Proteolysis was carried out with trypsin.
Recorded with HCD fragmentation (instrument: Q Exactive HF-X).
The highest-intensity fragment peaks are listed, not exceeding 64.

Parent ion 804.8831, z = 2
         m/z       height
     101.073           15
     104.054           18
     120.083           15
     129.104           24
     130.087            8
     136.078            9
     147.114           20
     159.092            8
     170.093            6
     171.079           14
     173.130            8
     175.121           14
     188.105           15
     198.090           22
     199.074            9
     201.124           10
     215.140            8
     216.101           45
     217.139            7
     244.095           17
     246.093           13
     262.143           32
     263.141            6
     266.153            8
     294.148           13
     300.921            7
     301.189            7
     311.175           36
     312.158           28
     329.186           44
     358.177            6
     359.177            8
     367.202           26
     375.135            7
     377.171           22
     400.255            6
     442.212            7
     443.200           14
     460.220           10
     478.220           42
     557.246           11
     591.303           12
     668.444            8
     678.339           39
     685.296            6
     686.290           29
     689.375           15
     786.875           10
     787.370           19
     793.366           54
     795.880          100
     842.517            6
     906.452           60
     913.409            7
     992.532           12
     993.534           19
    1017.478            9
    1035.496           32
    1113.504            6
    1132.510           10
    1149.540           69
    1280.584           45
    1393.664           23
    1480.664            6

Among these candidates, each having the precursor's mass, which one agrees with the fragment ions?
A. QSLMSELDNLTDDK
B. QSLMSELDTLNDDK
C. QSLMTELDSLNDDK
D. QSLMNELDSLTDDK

The answer is D, QSLMNELDSLTDDK.

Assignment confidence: 0.99
Fragment assignments:
- 101.073: a1+
- 104.054: imm M
- 129.104: y1-H2O+
- 130.087: y1-NH3+
- 147.114: y1+
- 173.130: int SL-CO
- 188.105: a2+
- 198.090: b2-H2O+
- 199.074: b2-NH3+
- 201.124: int SL
- 215.140: int LT
- 216.101: b2+
- 244.095: int NE
- 246.093: int MN
- 262.143: y2+
- 301.189: a3+
- 311.175: b3-H2O+
- 312.158: b3-NH3+
- 329.186: b3+
- 359.177: int LMN
- 375.135: int MNE
- 377.171: y3+
- 442.212: b4-H2O+
- 443.200: b4-NH3+
- 478.220: y4+
- 557.246: b5-NH3+
- 591.303: y5+
- 678.339: y6+
- 686.290: b6-NH3+
- 793.366: y7+
- 795.880: precursor-H2O++
- 906.452: y8+
- 1017.478: y9-H2O+
- 1035.496: y9+
- 1132.510: y10-NH3+
- 1149.540: y10+
- 1280.584: y11+
- 1393.664: y12+